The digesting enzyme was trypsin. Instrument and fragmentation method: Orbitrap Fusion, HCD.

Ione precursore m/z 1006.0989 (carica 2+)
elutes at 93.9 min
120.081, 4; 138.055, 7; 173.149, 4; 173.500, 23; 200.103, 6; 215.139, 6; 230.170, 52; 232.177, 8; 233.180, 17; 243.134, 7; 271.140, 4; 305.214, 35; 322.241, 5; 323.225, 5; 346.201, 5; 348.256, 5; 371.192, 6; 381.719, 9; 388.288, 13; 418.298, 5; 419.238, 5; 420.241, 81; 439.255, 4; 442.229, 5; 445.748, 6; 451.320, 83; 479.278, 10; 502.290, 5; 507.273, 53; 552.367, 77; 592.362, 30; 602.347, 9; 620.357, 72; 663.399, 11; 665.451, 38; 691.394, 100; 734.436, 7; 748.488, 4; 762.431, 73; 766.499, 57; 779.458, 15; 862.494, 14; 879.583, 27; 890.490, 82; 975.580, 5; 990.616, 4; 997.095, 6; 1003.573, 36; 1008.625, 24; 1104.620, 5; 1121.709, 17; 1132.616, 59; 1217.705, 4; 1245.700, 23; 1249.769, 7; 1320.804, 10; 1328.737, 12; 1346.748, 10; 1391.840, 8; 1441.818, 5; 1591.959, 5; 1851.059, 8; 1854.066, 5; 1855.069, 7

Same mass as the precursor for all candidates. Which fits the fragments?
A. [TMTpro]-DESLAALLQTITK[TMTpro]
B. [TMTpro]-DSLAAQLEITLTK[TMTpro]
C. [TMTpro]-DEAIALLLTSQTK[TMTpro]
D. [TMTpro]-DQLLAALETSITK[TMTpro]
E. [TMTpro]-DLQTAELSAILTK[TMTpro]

[TMTpro]-DSLAAQLEITLTK[TMTpro], candidate B.

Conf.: 0.99
Fragment annotation: AQ internal = 200.103 | IT internal = 215.139 | LE internal = 243.134 | AAQ internal = 271.140 | cleaved tag = 305.214 | QLE internal = 371.192 | b1 = 420.241 | AQLE internal = 442.229 | y1 = 451.320 | a2 = 479.278 | b2 = 507.273 | y2 = 552.367 | a3 = 592.362 | b3-H2O = 602.347 | b3 = 620.357 | a4 = 663.399 | y3 = 665.451 | b4 = 691.394 | a5 = 734.436 | y4-H2O = 748.488 | b5 = 762.431 | y4 = 766.499 | a6 = 862.494 | y5 = 879.583 | b6 = 890.490 | a7 = 975.580 | y6-H2O = 990.616 | precursor-H2O++ = 997.095 | b7 = 1003.573 | y6 = 1008.625 | a8 = 1104.620 | y7 = 1121.709 | b8 = 1132.616 | a9 = 1217.705 | b9 = 1245.700 | y8 = 1249.769 | y9 = 1320.804 | b10-H2O = 1328.737 | b10 = 1346.748 | y10 = 1391.840 | b11-H2O = 1441.818 | y12 = 1591.959